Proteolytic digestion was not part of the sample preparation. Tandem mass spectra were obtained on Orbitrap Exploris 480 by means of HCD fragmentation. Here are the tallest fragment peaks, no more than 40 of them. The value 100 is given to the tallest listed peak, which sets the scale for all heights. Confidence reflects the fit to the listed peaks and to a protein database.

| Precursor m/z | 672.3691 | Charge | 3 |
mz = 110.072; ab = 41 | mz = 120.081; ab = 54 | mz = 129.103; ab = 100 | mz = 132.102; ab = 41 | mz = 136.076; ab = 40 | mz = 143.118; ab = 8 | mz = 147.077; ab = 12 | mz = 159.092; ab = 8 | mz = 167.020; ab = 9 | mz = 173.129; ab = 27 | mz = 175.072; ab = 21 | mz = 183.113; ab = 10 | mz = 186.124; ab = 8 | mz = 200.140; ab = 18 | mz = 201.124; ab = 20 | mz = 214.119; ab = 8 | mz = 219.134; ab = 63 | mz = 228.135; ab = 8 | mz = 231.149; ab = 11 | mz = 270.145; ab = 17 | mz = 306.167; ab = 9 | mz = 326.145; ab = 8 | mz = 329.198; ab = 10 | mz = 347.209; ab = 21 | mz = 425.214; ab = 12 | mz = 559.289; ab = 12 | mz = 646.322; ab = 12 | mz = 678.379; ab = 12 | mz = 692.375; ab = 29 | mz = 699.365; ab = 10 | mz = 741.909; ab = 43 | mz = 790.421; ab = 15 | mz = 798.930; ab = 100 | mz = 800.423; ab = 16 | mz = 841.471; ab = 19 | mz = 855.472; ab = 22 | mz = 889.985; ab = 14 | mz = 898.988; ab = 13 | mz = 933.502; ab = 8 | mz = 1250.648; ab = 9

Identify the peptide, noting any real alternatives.
KAFPDSPGLNRTVVNISSL
Probability correct: 99%

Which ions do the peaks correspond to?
{"imm. F": 120.081, "y1": 132.102, "SS-CO internal": 147.077, "SS internal": 175.072, "b2-NH3": 183.113, "b2": 200.140, "y2-H2O": 201.124, "b4-NH3²⁺": 214.119, "y2": 219.134, "LN internal": 228.135, "y3": 306.167, "b3-H2O": 329.198, "b3": 347.209, "b5": 559.289, "b6": 646.322, "b13²⁺": 692.375, "b14²⁺": 741.909, "b15-NH3²⁺": 790.421, "b15²⁺": 798.930, "b16²⁺": 855.472, "b17-H2O²⁺": 889.985, "b17²⁺": 898.988, "b18-H2O²⁺": 933.502}

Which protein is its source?
Sepiapterin reductase (SPR, P35270, Homo sapiens), residues 140 to 158.

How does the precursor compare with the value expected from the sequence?
m/z (calc) = 672.3689; error = +0.4 ppm.